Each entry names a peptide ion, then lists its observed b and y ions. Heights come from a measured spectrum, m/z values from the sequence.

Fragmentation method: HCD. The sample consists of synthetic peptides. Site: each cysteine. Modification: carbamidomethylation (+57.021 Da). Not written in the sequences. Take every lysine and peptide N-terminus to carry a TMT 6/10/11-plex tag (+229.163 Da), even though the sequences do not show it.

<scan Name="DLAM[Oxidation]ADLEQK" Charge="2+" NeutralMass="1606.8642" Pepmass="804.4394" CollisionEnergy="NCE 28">
<mzs>345.197 376.276 458.281 504.334 529.318 633.377 746.461 861.488 862.418 932.525</mzs>
<intensities>800 800 600 600 600 200 1000 200 400 200</intensities>
<ion>"b1" "y1" "b2" "y2" "b3" "y3" "y4" "y5" "b6" "y6"</ion>
</scan>

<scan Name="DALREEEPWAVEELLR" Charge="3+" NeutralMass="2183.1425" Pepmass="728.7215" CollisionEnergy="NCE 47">
<mzs>175.119 288.203 343.213 345.197 401.287 407.735 416.234 472.256 529.318 530.330 536.777 585.304 659.372 678.343 713.862 758.441 763.396 814.462 827.917 828.423 829.478 920.484 943.505 1015.557 1072.547 1112.610 1370.695 1426.716</mzs>
<intensities>1000 120 190 440 280 90 520 290 390 320 320 380 110 350 360 120 80 30 60 50 200 30 30 90 50 160 20 20</intensities>
<ion>"y1" "y2" "b4++" "b1" "y3" "b5++" "b2" "b6++" "b3" "y4" "b7++" "b8++" "y5" "b9++" "b10++" "y6" "b11++" "b5" "b12++" "y13++" "y7" "y15++" "b6" "y8" "b7" "y9" "y11" "b10"</ion>
</scan>

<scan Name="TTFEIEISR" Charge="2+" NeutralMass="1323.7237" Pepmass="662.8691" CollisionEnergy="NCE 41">
<mzs>175.119 262.151 331.218 375.235 432.266 504.278 579.334 617.362 708.377 746.404 821.461 893.473 950.503 994.520</mzs>
<intensities>540 150 190 340 160 30 250 280 1000 40 340 130 590 220</intensities>
<ion>"y1" "y2" "b1" "y3" "b2" "y4" "b3" "y5" "b4" "y6" "b5" "y7" "b6" "y8"</ion>
</scan>

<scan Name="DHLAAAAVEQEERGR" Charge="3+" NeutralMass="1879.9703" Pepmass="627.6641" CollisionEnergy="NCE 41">
<mzs>175.119 194.624 232.140 241.632 259.146 298.174 323.667 333.692 345.197 369.211 387.696 388.242 404.729 440.248 452.218 482.256 501.752 517.284 537.270 572.789 595.340 608.307 643.826 646.327 666.377 700.368 737.414 768.898 774.385 808.451 879.489 903.428 1073.533 1107.600 1144.571 1215.608</mzs>
<intensities>320 210 180 130 160 540 40 860 450 1000 170 80 460 210 30 870 40 90 40 50 260 80 150 40 210 150 200 320 60 200 150 80 40 30 30 40</intensities>
<ion>"y1" "y3++" "y2" "b2++" "y4++" "b3++" "y5++" "b4++" "b1" "b5++" "y6++" "y3" "b6++" "b7++" "y7++" "b2" "y8++" "y4" "y9++" "y10++" "b3" "y11++" "y12++" "y5" "b4" "y13++" "b5" "y14++" "y6" "b6" "b7" "y7" "y9" "b9" "y10" "y11"</ion>
</scan>

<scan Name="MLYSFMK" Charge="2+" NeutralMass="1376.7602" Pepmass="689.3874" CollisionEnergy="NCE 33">
<mzs>361.211 376.276 474.295 507.316 637.358 654.385 724.390 741.417 871.459 904.480 1002.499 1017.564</mzs>
<intensities>1000 460 750 300 420 260 240 510 140 410 100 330</intensities>
<ion>"b1" "y1" "b2" "y2" "b3" "y3" "b4" "y4" "b5" "y5" "b6" "y6"</ion>
</scan>

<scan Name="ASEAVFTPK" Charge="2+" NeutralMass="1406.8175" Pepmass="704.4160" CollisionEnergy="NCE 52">
<mzs>301.207 376.276 388.239 473.328 517.282 574.376 588.319 687.387 834.456</mzs>
<intensities>500 290 420 410 1000 20 700 170 20</intensities>
<ion>"b1" "y1" "b2" "y2" "b3" "y3" "b4" "b5" "b6"</ion>
</scan>

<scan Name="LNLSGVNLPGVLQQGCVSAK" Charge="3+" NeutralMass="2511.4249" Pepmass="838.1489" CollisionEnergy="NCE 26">
<mzs>343.254 376.276 447.313 489.766 534.345 553.795 610.337 633.413 714.435 736.908 793.444 813.503 850.465 927.546 978.524 1040.630 1106.583 1194.704 1219.667 1293.773 1406.857 1472.809 1534.915</mzs>
<intensities>33 333 133 33 433 33 67 100 67 567 267 167 633 300 367 1000 300 100 167 233 200 167 100</intensities>
<ion>"b1" "y1" "y2" "y7++" "y3" "y8++" "y9++" "y4" "b5" "y12++" "y5" "b6" "y6" "b7" "y7" "b8" "y8" "b10" "y9" "b11" "b12" "y12" "b13"</ion>
</scan>

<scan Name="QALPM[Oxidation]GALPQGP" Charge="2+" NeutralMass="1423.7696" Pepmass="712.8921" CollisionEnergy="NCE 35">
<mzs>116.071 173.092 301.151 358.229 398.203 429.266 511.287 542.350 639.403 786.438 843.460 914.497 1027.581</mzs>
<intensities>80 130 80 90 660 290 40 1000 20 30 70 310 220</intensities>
<ion>"y1" "y2" "y3" "b1" "y4" "b2" "y5" "b3" "b4" "b5" "b6" "b7" "b8"</ion>
</scan>

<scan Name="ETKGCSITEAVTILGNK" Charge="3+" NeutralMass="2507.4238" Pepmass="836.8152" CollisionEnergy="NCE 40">
<mzs>330.716 359.213 376.276 387.258 409.263 437.782 460.260 487.316 490.319 517.789 547.340 561.305 617.847 660.424 668.371 732.892 768.411 773.508 817.518 817.945 846.464 868.469 874.556 973.624 1034.570 1044.661 1121.603 1173.704 1234.687 1335.734 1464.777 1535.814</mzs>
<intensities>10 130 650 10 40 30 30 40 170 150 760 360 310 610 330 1000 690 190 30 170 80 100 300 80 20 60 60 30 50 30 60 40</intensities>
<ion>"y4++" "b1" "y1" "y5++" "b3++" "y6++" "b2" "y7++" "y2" "b5++" "y3" "b6++" "b7++" "y4" "b8++" "b9++" "b10++" "y5" "b3" "b11++" "y14++" "b12++" "y6" "y7" "b5" "y8" "b6" "y9" "b7" "b8" "b9" "b10"</ion>
</scan>

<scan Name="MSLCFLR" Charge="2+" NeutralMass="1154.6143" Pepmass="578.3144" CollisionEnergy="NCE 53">
<mzs>175.119 288.203 361.211 435.271 448.243 561.327 595.302 708.386 721.357</mzs>
<intensities>750 80 440 60 1000 410 30 20 110</intensities>
<ion>"y1" "y2" "b1" "y3" "b2" "b3" "y4" "y5" "b4"</ion>
</scan>

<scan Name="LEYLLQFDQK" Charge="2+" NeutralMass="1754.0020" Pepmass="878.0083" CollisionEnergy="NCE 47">
<mzs>343.254 376.276 472.297 504.334 619.361 635.360 748.444 766.430 861.528 894.488 989.587 1007.572</mzs>
<intensities>400 170 1000 260 70 600 320 60 90 30 30 20</intensities>
<ion>"b1" "y1" "b2" "y2" "y3" "b3" "b4" "y4" "b5" "y5" "b6" "y6"</ion>
</scan>